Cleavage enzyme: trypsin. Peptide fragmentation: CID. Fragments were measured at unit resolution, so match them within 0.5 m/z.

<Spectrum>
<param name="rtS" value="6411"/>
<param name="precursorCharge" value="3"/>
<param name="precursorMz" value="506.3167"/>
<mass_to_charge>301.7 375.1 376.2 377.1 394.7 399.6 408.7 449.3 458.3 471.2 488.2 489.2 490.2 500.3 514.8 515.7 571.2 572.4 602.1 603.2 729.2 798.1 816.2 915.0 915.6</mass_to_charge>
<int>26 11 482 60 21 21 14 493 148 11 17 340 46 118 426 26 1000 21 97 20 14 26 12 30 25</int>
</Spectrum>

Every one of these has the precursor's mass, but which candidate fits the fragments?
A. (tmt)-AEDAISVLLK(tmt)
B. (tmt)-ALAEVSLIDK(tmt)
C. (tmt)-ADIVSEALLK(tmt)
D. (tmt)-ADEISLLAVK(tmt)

Selected: A, (tmt)-AEDAISVLLK(tmt). How many b and y ions does each candidate match? 8 for A, 1 for B, 5 for C and 1 for D.

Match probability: 0.99
Fragment assignments: 301.7 y_3++ | 376.2 y_1 | 377.1 y_1 M+1 | 394.7 y_5++ | 399.6 b_6-H2O++ | 449.3 b_7-H2O++ | 458.3 b_7++ | 489.2 y_2 | 490.2 y_2 M+1 | 500.3 p-H2O+++ | 514.8 b_8++ | 571.2 b_9++ | 602.1 y_3 | 603.2 y_3 M+1 | 729.2 b_5 | 798.1 b_6-H2O | 816.2 b_6